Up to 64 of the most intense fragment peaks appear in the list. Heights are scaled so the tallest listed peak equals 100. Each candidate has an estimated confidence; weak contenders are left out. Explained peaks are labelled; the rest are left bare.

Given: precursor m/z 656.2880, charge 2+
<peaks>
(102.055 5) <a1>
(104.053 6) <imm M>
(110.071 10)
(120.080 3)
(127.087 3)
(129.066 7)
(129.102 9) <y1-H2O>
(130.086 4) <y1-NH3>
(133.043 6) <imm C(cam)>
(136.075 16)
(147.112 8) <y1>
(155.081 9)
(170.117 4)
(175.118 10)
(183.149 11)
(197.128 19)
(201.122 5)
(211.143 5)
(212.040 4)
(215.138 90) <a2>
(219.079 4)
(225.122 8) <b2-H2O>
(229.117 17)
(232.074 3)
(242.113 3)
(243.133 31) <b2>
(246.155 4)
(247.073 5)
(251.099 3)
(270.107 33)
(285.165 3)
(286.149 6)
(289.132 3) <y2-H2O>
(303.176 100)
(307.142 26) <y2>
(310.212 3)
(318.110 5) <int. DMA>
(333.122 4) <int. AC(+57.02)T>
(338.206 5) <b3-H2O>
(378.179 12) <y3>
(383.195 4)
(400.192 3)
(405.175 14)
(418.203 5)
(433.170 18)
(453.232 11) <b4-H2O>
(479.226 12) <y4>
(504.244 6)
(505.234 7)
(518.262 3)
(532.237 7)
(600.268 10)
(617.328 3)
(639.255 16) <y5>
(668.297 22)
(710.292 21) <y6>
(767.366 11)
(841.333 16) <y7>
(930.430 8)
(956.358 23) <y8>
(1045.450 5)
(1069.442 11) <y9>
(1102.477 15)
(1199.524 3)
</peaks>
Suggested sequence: EIIDMAC(+57.02)TAC(+57.02)K
Certainty: 99%
Modifications: carbamidomethylation on C7 and carbamidomethylation on C10 | Theoretical neutral mass: 1310.5669 Da | Mass error: -4.1 ppm | Matched intensity: 43% | Cleavages seen: 9 of 10 | Protein match: Large ribosomal subunit protein bL33 (rpmG, A0A0K2G9K3) | Protein positions: 3-13 | Order not shown by the fragments: E1-I2

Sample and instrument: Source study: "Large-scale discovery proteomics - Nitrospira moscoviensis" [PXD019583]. The sample is from Nitrospira moscoviensis. The sample: run type: fraction series; strain: M-1; genome: NZ_CP011801.1; material: cells; medium: NOB mineral salts medium with nitrite; setting: membrane bioreactor, steady state; extract: soluble protein fraction, high pH reversed-phase fractionated; fraction: high pH fraction 3. Proteins were digested with trypsin. The peptides were measured on Q Exactive.